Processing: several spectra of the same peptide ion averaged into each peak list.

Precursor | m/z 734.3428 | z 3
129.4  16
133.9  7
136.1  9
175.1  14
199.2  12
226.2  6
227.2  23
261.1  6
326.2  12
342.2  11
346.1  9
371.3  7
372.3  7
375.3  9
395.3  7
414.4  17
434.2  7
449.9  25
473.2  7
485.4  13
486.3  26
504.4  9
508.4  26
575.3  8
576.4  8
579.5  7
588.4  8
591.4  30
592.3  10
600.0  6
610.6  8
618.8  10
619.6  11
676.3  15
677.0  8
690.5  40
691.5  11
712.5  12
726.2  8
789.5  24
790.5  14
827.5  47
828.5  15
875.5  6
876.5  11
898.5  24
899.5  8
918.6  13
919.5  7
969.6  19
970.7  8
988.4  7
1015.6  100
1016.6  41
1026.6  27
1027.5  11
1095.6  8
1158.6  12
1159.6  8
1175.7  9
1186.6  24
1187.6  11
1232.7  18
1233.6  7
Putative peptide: REVTPEDAAGC[Carbamidomethyl]PEVVSEAER (99%)
Monoisotopic mass: 2200.0066 Da | Intensity explained: 73% | Backbone bonds with an ion: 14 of 19
Annotation: y(1) (175.1) | y(3) (375.3) | y(7)^2 (395.3) | b(7)^2 (414.4) | b(8)^2 (449.9) | b(9)^2 (485.4) | b(4) (486.3) | y(4) (504.4) | y(9)^2 (508.4) | y(10)-18^2 (579.5) | y(10)^2 (588.4) | y(5) (591.4) | y(5) 13C (592.3) | y(6) (690.5) | y(6) 13C (691.5) | b(6) (712.5) | y(7) (789.5) | y(7) 13C (790.5) | b(7) (827.5) | b(7) 13C (828.5) | b(8) (898.5) | b(8) 13C (899.5) | y(8) (918.6) | y(8) 13C (919.5) | b(9) (969.6) | b(9) 13C (970.7) | y(9) (1015.6) | y(9) 13C (1016.6) | b(10) (1026.6) | b(10) 13C (1027.5) | y(10)-17 or a(11) (1158.6) | y(10) (1175.7) | b(11) (1186.6) | b(11) 13C (1187.6) | y(11) (1232.7) | y(11) 13C (1233.6)

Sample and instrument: Species of origin: Zea mays. Fragmentation was carried out by HCD. Expect fragment mass errors of up to 0.5 m/z.